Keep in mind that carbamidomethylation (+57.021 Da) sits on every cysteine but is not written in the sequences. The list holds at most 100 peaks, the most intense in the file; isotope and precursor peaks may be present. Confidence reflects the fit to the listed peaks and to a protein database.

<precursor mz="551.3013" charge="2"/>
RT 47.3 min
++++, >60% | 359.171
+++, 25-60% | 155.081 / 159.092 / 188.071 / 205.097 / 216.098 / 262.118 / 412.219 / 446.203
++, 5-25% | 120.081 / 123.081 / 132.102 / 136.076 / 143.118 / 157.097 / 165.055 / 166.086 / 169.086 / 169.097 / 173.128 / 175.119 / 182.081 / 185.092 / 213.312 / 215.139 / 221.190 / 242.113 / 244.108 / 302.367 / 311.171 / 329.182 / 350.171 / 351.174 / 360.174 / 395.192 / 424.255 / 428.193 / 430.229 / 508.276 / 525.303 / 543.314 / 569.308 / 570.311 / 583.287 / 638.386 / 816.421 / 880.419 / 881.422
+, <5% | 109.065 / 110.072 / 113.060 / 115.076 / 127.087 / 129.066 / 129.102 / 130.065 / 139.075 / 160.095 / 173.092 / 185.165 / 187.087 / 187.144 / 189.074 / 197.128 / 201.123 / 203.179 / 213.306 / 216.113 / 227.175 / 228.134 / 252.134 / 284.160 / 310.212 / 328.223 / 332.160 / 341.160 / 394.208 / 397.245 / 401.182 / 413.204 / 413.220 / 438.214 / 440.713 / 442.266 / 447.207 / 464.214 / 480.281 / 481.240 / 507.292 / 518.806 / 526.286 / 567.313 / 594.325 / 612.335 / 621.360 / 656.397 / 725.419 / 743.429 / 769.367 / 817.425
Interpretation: TNLTILSPGW
How sure: 99%
Not ruled out: none found
Molecular formula: C51H80N12O15
Cleavages seen: 8 of 9
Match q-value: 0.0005
Order taken from the database: T1-N2
Identified fragments: 205.10 -> y1, 262.12 -> y2, 359.17 -> y3, 446.20 -> y4, 216.10 -> b2, 329.18 -> b3, 430.23 -> b4, 543.31 -> b5, 656.40 -> b6, 743.43 -> b7, 187.09 -> y1-H2O, 244.11 -> y2-H2O, 341.16 -> y3-H2O, 428.19 -> y4-H2O, 311.17 -> b3-H2O, 412.22 -> b4-H2O, 413.20 -> b4-NH3, 525.30 -> b5-H2O, 526.29 -> b5-NH3, 638.39 -> b6-H2O, 725.42 -> b7-H2O, 127.09 -> internal-PG-CO, 155.08 -> internal-PG, 157.10 -> internal-SP-CO, 173.13 -> internal-LS-CO, 185.09 -> internal-SP, 187.14 -> internal-LT-CO, 197.13 -> internal-LT-H2O, 201.12 -> internal-LS, 215.14 -> internal-LT, 227.18 -> internal-IL, 228.13 -> internal-NL, 242.11 -> internal-SPG, 310.21 -> internal-LTI-H2O, 328.22 -> internal-LTI, 442.27 -> internal-NLTI, 159.09 -> Imm-W, 160.10 -> Imm-W iso1, 360.17 -> y3 iso1, 413.22 -> b4-H2O iso1, 447.21 -> y4 iso1

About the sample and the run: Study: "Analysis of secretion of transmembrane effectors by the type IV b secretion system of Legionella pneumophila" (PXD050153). Sample from Legionella pneumophila. Digest: trypsin. Mass spectrometer: Q Exactive. Fragmentation method: HCD.